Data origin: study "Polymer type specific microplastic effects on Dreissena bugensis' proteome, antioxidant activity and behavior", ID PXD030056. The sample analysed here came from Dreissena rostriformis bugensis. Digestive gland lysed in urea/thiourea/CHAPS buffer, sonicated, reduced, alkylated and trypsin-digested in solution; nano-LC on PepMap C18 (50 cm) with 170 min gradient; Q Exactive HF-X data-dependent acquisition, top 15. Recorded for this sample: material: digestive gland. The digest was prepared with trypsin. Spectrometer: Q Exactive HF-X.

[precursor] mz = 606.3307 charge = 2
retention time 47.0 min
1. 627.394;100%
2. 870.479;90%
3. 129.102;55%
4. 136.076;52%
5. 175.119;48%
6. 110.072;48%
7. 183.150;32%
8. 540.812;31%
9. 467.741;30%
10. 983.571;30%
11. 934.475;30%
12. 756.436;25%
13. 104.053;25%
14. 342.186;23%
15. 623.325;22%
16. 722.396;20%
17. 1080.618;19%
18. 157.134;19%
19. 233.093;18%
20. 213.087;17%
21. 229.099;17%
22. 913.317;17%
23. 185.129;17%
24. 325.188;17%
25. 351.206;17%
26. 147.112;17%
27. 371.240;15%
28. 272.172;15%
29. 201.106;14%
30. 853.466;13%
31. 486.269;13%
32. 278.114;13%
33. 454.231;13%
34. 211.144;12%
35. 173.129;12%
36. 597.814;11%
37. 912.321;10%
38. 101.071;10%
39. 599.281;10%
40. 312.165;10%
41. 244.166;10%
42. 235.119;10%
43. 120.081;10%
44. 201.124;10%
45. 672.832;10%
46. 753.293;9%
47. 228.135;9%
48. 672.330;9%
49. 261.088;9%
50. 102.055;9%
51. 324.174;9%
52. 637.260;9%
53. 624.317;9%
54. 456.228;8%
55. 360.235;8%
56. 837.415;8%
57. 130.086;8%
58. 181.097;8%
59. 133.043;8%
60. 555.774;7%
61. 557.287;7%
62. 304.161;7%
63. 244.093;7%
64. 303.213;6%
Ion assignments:
175.119  y1
303.213  y2
360.235  y3
627.394  y6
756.436  y7
870.479  y8
983.571  y9
1080.618  y10
540.812  y10 2+
229.099  b2
342.186  b3
456.228  b4
324.174  b3-H2O
201.106  a2
597.814  prec-NH3 2+
228.135  internal-AVG
325.188  internal-PIN
454.231  internal-PINE
102.055  Imm-E
104.053  Imm-M
Leading candidate: MPINEPAVGKR
Probability: 99%
Not ruled out: nothing close
Elemental formula: C52H90N16O15S
Explained intensity: 42%
Bonds covered: 8 of 10
Stretches of unproven order: P6-V8